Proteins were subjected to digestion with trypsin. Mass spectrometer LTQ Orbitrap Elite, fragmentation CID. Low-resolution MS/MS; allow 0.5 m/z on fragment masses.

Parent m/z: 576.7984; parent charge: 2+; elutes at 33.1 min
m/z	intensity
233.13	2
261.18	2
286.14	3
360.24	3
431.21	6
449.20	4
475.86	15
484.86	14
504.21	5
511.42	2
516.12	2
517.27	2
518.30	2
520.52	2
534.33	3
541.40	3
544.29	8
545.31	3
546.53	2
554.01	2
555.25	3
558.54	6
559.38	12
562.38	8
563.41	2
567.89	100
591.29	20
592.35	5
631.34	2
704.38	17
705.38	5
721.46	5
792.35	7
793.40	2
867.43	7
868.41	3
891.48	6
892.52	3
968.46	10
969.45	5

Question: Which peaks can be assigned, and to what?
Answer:
504.21	y4
591.29	y5
704.38	y6
867.43	y7
968.46	y8
484.86	y8++
286.14	b3
449.20	b4
562.38	b5
475.86	y8-H2O++
431.21	b4-H2O
544.29	b5-H2O
631.34	b6-H2O
534.33	a5
567.89	precursor-H2O++
545.31	b5-H2O 13C
563.41	b5 13C
592.35	y5 13C
705.38	y6 13C
868.41	y7 13C
969.45	y8 13C

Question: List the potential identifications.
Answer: LATYLSNNEK
P(correct): 98%